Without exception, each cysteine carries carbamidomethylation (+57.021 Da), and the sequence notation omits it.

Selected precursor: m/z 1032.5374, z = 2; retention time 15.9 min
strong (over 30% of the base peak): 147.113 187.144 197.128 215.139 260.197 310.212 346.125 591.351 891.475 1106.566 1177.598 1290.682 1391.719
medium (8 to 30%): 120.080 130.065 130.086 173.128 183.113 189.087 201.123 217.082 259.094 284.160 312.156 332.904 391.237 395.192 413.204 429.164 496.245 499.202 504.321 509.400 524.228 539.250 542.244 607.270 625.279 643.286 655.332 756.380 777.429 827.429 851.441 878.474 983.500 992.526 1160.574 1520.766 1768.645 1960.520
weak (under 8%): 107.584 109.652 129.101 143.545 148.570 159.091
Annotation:
y10: 1177.598
b2: 215.139
a2: 187.144
y9: 1106.566
y5: 591.351
y12: 1391.719
b3-H2O: 310.212
y11: 1290.682
b2-H2O: 197.128
internal SEE: 346.125
y2: 260.197
y1: 147.113
internal SE: 217.082
y3: 391.237
y6: 777.429
y4: 504.321
y8: 992.526
b7-H2O: 756.380
b6-H2O: 655.332
y13: 1520.766
y10-NH3: 1160.574
internal IS: 201.123
y7: 878.474
internal IS-H2O: 183.113
internal SE-CO: 189.087
internal IS-CO: 173.128
internal EE: 259.094
y1-NH3: 130.086
imm. W: 159.091
y1-H2O: 129.101
Leading candidate: LTISEETLANNTWSLMLK
ID confidence: very high
Next best: none
Modifications: none | Molecular formula: C91H150N22O30S | Precursor mass error: -0.3 ppm | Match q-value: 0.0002 | Neutral mass: 2063.060 Da | Stretches of unproven order: L1-T2, I3-E5

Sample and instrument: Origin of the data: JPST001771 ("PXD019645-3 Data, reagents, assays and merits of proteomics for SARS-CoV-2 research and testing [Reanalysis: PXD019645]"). Experimental condition: material: cells. The digesting enzyme was trypsin. For these measurements the instrument was Orbitrap Fusion Lumos.